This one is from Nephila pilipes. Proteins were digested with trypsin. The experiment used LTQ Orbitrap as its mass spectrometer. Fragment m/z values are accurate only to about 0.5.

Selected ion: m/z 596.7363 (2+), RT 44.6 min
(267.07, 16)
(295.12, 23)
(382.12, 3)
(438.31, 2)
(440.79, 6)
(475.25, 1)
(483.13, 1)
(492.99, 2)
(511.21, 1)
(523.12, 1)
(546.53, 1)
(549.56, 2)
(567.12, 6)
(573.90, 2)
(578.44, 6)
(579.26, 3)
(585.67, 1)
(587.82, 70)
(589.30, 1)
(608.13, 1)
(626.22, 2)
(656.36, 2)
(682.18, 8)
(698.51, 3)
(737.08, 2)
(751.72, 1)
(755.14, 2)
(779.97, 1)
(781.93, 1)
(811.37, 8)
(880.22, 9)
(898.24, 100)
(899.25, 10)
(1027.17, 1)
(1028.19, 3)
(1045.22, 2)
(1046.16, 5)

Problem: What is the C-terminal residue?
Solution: The residue is lysine (K).

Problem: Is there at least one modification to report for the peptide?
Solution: Yes, namely carbamidomethylation on C7.

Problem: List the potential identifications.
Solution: FFSEDEC[Carbamidomethyl]MK, 0.99

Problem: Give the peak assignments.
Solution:
| m/z | ion |
|---|---|
| 438.31 | y(3) +C[Carbamidomethyl]MK |
| 567.12 | y(4) +E |
| 682.18 | y(5) +D |
| 811.37 | y(6) +E |
| 898.24 | y(7) +S |
| 1045.22 | y(8) +F |
| 295.12 | b(2) +FF |
| 382.12 | b(3) +S |
| 626.22 | b(5) +ED |
| 1046.16 | b(8) +EC[Carbamidomethyl]M |
| 880.22 | y(7)-H2O |
| 440.79 | y(7)-H2O++ |
| 608.13 | b(5)-H2O |
| 1028.19 | b(8)-H2O |
| 267.07 | a(2) |
| 587.82 | parent-H2O++ |
| 899.25 | y(7) 13C |

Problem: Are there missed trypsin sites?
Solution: Missed sites: 0.

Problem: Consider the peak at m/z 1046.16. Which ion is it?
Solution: mz=1046.16; ion=b(8); description=the first 8 residues (FFSEDECM), charge 1+

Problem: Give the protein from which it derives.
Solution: Kunitz-type U19-barytoxin-Tl1a (NPIL_54541, A0A8X6QFM8), residues 76 to 84; it is shared, with other genes numbering 1.

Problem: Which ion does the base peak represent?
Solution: The peak at m/z 898.24 is y(7): the last 7 residues (SEDECMK), charge 1+.